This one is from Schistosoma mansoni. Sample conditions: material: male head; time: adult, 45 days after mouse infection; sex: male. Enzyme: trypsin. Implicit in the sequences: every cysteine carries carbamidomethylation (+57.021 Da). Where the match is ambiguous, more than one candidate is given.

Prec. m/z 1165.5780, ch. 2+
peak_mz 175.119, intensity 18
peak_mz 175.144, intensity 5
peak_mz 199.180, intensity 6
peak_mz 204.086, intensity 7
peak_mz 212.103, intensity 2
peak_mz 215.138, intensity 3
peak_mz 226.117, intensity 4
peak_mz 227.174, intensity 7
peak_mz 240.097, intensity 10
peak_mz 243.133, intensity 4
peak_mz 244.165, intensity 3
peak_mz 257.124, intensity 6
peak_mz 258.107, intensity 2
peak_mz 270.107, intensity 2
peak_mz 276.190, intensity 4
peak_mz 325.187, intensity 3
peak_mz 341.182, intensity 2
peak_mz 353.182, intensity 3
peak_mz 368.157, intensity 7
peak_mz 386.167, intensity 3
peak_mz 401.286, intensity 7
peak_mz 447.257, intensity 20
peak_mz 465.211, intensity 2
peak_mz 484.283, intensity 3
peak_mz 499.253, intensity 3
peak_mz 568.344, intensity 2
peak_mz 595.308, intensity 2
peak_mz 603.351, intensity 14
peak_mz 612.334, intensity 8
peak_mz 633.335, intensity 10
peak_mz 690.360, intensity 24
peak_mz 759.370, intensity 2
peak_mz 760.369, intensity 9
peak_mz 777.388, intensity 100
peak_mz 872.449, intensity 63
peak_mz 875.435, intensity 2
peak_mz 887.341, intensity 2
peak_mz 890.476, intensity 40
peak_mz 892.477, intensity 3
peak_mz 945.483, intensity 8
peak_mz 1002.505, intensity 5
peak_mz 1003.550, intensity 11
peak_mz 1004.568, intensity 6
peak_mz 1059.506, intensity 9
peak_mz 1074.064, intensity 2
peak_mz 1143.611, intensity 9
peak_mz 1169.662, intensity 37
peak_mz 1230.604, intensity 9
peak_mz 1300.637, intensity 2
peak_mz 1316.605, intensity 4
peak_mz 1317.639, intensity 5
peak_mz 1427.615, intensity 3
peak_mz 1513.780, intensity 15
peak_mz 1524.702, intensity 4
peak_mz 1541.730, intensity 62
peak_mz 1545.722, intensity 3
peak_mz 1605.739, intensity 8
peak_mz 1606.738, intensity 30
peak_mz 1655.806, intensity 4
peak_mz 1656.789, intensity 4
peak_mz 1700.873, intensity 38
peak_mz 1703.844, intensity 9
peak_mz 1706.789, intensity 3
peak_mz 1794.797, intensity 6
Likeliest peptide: ILEQQLPQSSM[+15.9949]GGPAPGSVFDR (confidence 90%)
Modified residues: oxidation on M11 | Chemical formula: C100H160N28O34S | Backbone bonds with an ion: 9 of 21 | Source protein: PDZ domain-containing protein (G4V895) | Location: 146-167 | Species: Schistosoma mansoni | Precursor neutral mass: 2329.141 Da | Residues the ladder does not order: E3-Q4, P7-M11, P14-A15, P16-D21
Peak assignments:
m/z 175.12: y1
m/z 199.18: a2
m/z 212.10: internal GGP
m/z 226.12: internal GPA
m/z 227.17: b2
m/z 341.18: internal PGSV
m/z 368.16: internal EQQ-H2O
m/z 386.17: internal EQQ
m/z 484.28: b4
m/z 499.25: internal LEQQ
m/z 595.31: b5-NH3
m/z 612.33: b5
m/z 759.37: y7-H2O
m/z 760.37: y7-NH3
m/z 777.39: y7
m/z 945.48: y9
m/z 1002.51: y10
m/z 1059.51: y11
m/z 1541.73: y16-CH4SO
m/z 1605.74: y16